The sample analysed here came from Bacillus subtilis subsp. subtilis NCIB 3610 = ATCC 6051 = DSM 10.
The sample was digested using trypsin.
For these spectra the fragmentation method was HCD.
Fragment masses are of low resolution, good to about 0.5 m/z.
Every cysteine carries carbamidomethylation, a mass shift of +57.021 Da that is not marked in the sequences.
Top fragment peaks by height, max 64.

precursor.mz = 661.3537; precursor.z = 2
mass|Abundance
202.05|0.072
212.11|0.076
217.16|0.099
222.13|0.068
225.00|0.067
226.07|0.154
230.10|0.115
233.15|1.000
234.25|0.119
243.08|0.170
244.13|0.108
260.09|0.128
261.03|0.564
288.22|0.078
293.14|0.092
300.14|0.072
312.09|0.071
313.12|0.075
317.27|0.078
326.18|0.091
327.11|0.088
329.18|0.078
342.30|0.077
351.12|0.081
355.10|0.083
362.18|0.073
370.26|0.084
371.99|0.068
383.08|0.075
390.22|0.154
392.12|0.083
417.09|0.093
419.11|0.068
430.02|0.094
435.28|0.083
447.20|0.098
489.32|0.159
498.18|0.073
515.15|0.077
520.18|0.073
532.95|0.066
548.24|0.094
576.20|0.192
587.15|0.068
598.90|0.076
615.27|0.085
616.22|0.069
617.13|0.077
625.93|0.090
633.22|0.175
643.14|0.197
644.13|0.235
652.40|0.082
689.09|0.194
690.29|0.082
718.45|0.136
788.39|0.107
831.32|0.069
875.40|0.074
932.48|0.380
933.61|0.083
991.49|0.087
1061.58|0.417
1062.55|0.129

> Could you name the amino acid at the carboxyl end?
It is lysine (K).

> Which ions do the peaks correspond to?
| m/z | ion |
|---|---|
| 233.15 | a2+ |
| 261.03 | b2+ |
| 1061.58 | y10+ |
| 932.48 | y9+ |
| 576.20 | y5+ |
| 633.22 | b6+ |
| 243.08 | b2-H2O+ or y2-NH3+ |
| 489.32 | y4+ |
| 390.22 | b3+ |
| 260.09 | y2+ |
| 788.39 | y7+ |
| 447.20 | b4+ |
| 615.27 | b6-H2O+ |
| 370.26 | y3-H2O+ |
| 933.61 | y9+ isotope |
| 652.40 | precursor-H2O++ |
| 875.40 | y8+ |
| 362.18 | a3+ |
| 371.99 | b3-H2O+ |
| 419.11 | a4+ |

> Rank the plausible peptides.
PYEGSVLSTQLK
Posterior probability: 0.99

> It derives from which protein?
Nitrite reductase [NAD(P)H] (nasD, P42435), residues 310 to 321.

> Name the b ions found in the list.
b2, b3, b4 and b6.

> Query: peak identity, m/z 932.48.
The peak at m/z 932.48 is y9+: the last 9 residues (GSVLSTQLK), charge 1+.

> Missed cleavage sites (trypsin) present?
Missed sites: 0.